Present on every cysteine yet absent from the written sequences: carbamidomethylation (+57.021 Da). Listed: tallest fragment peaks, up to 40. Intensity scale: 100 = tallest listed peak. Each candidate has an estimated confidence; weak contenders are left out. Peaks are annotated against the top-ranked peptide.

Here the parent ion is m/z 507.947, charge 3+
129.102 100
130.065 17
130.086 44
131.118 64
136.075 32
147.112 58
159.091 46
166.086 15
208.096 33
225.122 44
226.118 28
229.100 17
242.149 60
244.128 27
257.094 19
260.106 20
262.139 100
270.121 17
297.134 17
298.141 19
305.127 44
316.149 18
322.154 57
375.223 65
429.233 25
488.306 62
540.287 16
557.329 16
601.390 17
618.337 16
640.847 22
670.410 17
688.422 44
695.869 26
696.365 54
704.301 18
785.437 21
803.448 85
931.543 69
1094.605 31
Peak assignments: 129.10 y(1)-H2O | 130.09 y(1)-NH3 | 136.08 Y immonium | 147.11 y(1) | 159.09 W immonium | 225.12 b(2)-NH3 | 242.15 b(2) | 244.13 y(2)-H2O | 262.14 y(2) | 298.14 int(DSL-H2O) | 316.15 int(DSL) | 375.22 y(3) | 429.23 int(DSLL) | 488.31 y(4) | 601.39 y(5) | 640.85 y(10)^2 | 670.41 y(6)-H2O | 688.42 y(6) | 695.87 y(11)-H2O^2 | 696.37 y(11)-NH3^2 | 785.44 y(7)-H2O | 803.45 y(7) | 931.54 y(8) | 1094.61 y(9)
Shortlist:
#1 IQWYKDSLLLDK (0.99)
Modified residues: none
Intensity explained: 73%
Bonds covered: 10 of 11
Protein: Interleukin-1 receptor type 2 (IL1R2, P27930)
Location: 167-178
Taxon: Homo sapiens
Order taken from the database: I1-Q2

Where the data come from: The biological source of the sample is Homo sapiens. Digestion protease: trypsin. Frag. method: HCD.